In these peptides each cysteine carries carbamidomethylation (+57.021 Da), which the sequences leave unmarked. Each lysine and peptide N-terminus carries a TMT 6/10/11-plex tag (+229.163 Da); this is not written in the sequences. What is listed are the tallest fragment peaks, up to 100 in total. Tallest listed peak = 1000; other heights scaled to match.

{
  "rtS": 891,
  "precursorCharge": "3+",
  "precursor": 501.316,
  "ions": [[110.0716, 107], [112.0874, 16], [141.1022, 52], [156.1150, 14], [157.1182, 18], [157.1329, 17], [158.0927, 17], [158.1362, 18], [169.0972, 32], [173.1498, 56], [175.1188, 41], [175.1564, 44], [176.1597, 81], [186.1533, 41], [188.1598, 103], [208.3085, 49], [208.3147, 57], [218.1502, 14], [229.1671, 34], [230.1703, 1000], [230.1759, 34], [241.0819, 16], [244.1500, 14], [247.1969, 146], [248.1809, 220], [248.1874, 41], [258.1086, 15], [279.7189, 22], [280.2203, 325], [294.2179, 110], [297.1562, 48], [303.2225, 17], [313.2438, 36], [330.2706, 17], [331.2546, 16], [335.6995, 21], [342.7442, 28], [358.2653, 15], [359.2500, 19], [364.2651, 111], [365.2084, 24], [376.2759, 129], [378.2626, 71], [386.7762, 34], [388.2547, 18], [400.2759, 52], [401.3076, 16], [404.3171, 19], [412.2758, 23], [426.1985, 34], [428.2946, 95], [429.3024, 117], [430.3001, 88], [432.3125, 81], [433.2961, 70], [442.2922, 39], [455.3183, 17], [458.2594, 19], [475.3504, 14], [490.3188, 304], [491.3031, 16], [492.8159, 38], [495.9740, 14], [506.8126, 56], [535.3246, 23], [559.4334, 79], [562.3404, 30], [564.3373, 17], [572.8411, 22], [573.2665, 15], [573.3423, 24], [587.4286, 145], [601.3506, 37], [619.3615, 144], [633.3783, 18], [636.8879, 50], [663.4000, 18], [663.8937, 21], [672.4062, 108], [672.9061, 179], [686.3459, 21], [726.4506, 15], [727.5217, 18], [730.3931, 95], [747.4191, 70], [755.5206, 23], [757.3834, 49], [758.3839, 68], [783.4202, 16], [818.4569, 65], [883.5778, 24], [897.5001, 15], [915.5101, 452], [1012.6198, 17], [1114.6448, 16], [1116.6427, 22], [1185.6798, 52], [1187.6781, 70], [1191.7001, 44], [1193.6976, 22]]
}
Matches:
  KPAQEGGK	99%
PTMs: only the fixed ones
Elemental formula: C58[13C]12H119N14[15N]3O18
Calculated mass: 1500.9233 Da
Cleavages seen: 7 of 7
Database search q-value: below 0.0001
Protein: Nucleolar transcription factor 1 (UBTF, P17480)
Protein positions: 394-401
Taxon: Homo sapiens
Neutral mass: 1500.926 Da
Order taken from the database: none
Peak assignments: 230.17 tag ion, 294.22 b1++, 297.16 int PAQ, 342.74 b2++, 358.27 y1-H2O+, 359.25 y1-NH3+, 365.21 y5-H2O++, 376.28 y1+, 378.26 b3++, 426.20 int PAQE, 433.30 y2+, 442.29 b4++, 458.26 y7++, 490.32 y3+, 506.81 b5++, 535.32 b6++, 559.43 a1+, 587.43 b1+, 601.35 y4-H2O+, 619.36 y4+, 727.52 a3+, 730.39 y5-NH3+, 747.42 y5+, 755.52 b3+, 818.46 y6+, 883.58 b4+, 897.50 y7-H2O+, 915.51 y7+, 1012.62 b5+

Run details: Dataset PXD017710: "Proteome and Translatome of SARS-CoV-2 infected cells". Species of origin: Homo sapiens. Recorded for this sample: run type: fraction series; material: cells; fraction: 6. The enzyme used for digestion was trypsin. The peptide ions were fragmented by HCD; the mass spectrometer was Q Exactive HF.